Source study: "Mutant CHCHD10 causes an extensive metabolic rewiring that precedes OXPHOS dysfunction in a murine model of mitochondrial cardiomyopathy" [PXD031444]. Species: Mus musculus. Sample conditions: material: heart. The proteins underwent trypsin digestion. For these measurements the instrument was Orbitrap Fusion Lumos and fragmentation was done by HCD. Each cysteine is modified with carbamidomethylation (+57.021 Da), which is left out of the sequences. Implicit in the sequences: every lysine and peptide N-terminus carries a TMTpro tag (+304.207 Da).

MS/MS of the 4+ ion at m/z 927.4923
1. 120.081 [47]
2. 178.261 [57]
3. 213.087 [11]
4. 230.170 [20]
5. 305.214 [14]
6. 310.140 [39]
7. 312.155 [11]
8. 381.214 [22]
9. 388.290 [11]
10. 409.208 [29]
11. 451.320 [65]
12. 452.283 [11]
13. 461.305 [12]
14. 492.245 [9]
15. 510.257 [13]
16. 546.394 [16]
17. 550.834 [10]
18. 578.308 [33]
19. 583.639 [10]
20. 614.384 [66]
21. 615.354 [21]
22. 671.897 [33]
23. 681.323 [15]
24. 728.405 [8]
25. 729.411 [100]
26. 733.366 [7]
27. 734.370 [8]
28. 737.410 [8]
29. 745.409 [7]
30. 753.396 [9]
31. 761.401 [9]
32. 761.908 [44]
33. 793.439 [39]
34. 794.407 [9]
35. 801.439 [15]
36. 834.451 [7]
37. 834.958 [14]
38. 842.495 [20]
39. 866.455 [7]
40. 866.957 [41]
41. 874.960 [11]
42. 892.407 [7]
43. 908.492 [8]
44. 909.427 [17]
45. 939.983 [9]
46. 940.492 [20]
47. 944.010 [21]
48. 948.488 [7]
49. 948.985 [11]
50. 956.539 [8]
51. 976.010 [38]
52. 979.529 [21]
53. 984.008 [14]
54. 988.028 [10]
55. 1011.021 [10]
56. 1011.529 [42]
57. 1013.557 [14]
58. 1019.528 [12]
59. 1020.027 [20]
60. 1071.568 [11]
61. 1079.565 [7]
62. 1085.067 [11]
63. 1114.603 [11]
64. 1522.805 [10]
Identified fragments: 451.320 -> y1, 614.384 -> y2, 729.411 -> y3, 842.495 -> y4, 956.539 -> y5, 1013.557 -> y6, 1114.603 -> y7, 1522.805 -> y11, 761.908 -> y11²⁺, 452.283 -> b1, 550.834 -> b4²⁺, 615.354 -> b5²⁺, 671.897 -> b6²⁺, 793.439 -> b8²⁺, 874.960 -> b9²⁺, 948.488 -> b10²⁺, 984.008 -> b11²⁺, 1019.528 -> b12²⁺, 753.396 -> y11-NH3²⁺, 939.983 -> b10-NH3²⁺, 1011.021 -> b12-NH3²⁺, 213.087 -> int. PD, 310.140 -> int. PPD, 312.155 -> int. PDV, 409.208 -> int. PPDV, 510.257 -> int. PPDVT, 120.081 -> immonium F, 305.214 -> intact tag, 940.492 -> b10-NH3²⁺ 13C, 948.985 -> b10²⁺ 13C, 1020.027 -> b12²⁺ 13C
Match: FSKEEIDQM[Dioxidation]FAAFPPDVTGNLDYK [90%]
PTMs: dioxidation on M9
Elemental formula: C150[13C]21H259N31[15N]6O51S
Error: +9.2 ppm
Cleavages seen: 17 of 23
Protein: Myosin regulatory light chain 2, ventricular/cardiac muscle isoform (Myl2, P51667)
Protein's organism: Mus musculus
Observed mass: 3705.940 Da